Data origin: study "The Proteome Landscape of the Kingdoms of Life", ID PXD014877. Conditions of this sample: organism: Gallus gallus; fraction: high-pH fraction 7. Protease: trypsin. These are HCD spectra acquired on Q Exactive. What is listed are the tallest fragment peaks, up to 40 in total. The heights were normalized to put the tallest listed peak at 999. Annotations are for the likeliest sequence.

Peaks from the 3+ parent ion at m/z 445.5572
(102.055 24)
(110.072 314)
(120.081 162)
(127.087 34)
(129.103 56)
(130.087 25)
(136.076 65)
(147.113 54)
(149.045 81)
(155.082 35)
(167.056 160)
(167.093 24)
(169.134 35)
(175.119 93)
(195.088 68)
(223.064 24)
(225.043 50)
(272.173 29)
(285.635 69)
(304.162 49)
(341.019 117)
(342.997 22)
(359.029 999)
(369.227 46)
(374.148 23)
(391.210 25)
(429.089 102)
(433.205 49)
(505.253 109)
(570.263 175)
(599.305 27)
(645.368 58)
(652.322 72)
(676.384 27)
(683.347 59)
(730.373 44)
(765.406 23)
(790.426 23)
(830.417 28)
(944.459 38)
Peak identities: [(175.119, "y1 +R"), (304.162, "y2 +E"), (433.205, "y3 +E"), (570.263, "y4 +H"), (285.635, "y4++"), (683.347, "y5 +L"), (830.417, "y6 +F"), (944.459, "y7 +N"), (599.305, "y10++ +GPV"), (195.088, "b2 +HG"), (391.210, "b4 +PV"), (505.253, "b5 +N"), (652.322, "b6 +F"), (765.406, "b7 +L"), (167.093, "a2"), (102.055, "E immonium"), (110.072, "H immonium"), (120.081, "F immonium")]
Proposed peptide: HGPVNFLHEER - confident
Molecular formula: C59H87N19O17
Monoisotopic mass: 1333.6527 Da
Mass error: -2.2 ppm
Cleavages seen: 9 of 10
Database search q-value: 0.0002
Species: Gallus gallus
Measured neutral mass: 1333.650 Da
Residues whose order the peaks leave open: P3-V4